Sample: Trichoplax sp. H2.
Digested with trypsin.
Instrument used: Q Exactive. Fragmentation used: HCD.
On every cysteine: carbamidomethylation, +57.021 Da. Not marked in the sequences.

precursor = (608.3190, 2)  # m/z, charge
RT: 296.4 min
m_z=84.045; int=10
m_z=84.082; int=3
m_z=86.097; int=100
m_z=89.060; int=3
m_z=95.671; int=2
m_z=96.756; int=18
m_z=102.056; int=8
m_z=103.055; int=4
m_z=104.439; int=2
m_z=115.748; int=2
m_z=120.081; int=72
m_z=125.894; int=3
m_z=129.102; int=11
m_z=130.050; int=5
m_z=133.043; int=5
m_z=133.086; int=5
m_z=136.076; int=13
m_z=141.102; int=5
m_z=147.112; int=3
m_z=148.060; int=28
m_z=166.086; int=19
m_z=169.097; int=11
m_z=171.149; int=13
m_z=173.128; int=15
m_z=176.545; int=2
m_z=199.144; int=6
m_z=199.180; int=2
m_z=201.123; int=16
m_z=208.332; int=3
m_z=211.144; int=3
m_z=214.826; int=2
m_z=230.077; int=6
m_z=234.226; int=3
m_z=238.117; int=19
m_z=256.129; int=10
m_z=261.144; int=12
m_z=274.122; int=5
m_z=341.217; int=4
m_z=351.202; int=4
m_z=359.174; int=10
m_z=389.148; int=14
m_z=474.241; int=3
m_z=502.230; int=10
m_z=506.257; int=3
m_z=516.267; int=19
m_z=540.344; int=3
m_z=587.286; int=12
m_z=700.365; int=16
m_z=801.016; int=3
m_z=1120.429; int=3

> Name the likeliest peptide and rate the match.
VVCLDIPASIE
Estimated confidence: 0.99
Other possibilities: none in contention

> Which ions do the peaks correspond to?
84.045 Imm-E-H2O; 86.097 Imm-L/I; 102.056 Imm-E; 130.050 y1-H2O; 133.043 Imm-C(cam); 148.060 y1; 171.149 a2; 199.144 b2; 238.117 internal PAS-H2O; 256.129 internal PAS; 261.144 y2; 359.174 b3; 389.148 internal CLD; 502.230 internal CLDI; 516.267 y5; 587.286 b5; 700.365 b6

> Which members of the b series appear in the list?
b2, b3, b5 and b6.

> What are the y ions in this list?
y1, y2 and y5.